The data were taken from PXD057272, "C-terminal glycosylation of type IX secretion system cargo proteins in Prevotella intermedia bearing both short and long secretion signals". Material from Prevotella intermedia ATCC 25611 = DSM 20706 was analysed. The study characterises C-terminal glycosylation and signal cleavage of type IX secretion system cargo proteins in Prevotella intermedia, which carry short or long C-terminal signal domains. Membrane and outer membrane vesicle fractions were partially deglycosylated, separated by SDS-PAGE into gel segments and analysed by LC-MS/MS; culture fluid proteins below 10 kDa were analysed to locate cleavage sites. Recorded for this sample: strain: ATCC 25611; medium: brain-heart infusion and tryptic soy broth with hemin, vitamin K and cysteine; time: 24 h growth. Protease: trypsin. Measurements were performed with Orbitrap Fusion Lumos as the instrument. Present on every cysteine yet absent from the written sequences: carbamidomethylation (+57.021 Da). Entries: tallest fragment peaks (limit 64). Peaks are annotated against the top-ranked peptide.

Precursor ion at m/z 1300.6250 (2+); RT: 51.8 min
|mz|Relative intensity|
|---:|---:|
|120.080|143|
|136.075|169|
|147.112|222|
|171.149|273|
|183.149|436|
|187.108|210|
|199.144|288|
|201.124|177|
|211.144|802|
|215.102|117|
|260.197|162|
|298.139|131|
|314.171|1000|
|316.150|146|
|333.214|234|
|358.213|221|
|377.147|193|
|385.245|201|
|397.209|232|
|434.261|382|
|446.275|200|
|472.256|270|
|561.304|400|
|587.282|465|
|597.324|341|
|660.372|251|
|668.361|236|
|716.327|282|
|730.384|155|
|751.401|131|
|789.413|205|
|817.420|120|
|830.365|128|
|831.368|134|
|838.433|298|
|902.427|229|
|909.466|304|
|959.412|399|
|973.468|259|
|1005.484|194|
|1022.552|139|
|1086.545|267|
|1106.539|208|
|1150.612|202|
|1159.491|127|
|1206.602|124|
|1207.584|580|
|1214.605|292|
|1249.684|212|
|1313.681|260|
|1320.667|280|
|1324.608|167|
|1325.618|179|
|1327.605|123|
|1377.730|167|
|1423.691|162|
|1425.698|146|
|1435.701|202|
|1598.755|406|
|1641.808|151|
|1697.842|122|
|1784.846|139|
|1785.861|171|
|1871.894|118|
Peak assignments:
- y1 +K, 147.112
- y2 +L, 260.197
- y3 +W, 446.275
- y4 +D, 561.304
- y5 +V, 660.372
- y6 +E, 789.413
- y8 +SE, 1005.484
- y9 +T, 1106.539
- y10 +T, 1207.584
- y11 +I, 1320.667
- y12 +D, 1435.701
- y13 +Y, 1598.755
- y14 +V, 1697.842
- y15 +S, 1784.846
- y16 +S, 1871.894
- b2 +VV, 199.144
- b3 +D, 314.171
- b6-18, 597.324
- a2, 171.149
- internal DVT-18, 298.139
- internal DVT, 316.150
- Y immonium, 136.075
- y15 M+1, 1785.861
Top candidate: VVDVTTNSSVYDITTSEEVDWLK
P(correct): 90%
Modified residues: none; Chemical formula: C114H178N26O43; Explained intensity: 40%; Bonds covered: 17 of 22; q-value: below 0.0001; Stretches of unproven order: V4-N7, S16-E17